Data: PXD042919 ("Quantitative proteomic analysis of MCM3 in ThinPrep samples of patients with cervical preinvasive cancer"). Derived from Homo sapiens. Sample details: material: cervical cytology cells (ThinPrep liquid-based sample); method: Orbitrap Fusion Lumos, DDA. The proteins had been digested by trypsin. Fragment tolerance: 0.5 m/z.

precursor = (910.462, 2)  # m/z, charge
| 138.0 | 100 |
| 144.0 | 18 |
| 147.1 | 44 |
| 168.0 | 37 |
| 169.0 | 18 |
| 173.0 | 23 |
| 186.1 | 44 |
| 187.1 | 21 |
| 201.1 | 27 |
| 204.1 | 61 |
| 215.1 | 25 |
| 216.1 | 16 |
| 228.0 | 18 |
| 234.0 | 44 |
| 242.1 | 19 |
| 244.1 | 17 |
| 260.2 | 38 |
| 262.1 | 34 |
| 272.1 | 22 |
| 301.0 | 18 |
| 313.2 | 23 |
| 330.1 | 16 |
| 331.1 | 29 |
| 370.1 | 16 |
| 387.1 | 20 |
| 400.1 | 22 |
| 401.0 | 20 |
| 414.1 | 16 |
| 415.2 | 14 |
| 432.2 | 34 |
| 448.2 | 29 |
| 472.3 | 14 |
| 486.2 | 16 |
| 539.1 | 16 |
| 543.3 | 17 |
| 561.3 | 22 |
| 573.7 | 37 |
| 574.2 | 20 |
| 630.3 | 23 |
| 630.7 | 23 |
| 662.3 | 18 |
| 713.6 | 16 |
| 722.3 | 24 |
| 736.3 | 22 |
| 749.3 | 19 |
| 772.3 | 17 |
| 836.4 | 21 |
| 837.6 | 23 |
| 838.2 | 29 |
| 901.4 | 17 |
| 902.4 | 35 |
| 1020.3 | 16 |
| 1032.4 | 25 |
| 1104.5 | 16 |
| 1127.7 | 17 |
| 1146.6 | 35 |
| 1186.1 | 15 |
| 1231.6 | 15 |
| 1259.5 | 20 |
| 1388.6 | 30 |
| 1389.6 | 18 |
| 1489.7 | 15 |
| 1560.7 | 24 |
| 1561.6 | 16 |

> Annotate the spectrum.
  147.1 y1
  234.0 a2
  242.1 y2-18
  244.1 b2-18
  260.2 y2
  262.1 b2
  313.2 y3-18
  331.1 y3
  414.1 y4-18
  432.2 y4
  448.2 b4
  543.3 y5-18
  561.3 y5
  573.7 b10^2+
  630.3 b11^2+
  722.3 y13^2+
  837.6 b15^2+
  1032.4 b9
  1146.6 b10
  1259.5 b11
  1388.6 b12
  1389.6 b12 iso1
  1489.7 b13
  1560.7 b14
  1561.6 b14 iso1

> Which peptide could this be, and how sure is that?
NFDAERDALNIETAIK (prob. 99%)

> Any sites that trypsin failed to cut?
Missed sites: 1, after R6.

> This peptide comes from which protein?
Annexin A2 (ANXA2, P07355), residues 32 to 47; the same sequence is also encoded elsewhere (other genes: 1).

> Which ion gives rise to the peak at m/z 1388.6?
What appears at m/z 1388.6 is b12, namely the first 12 residues (NFDAERDALNIE), charge 1+.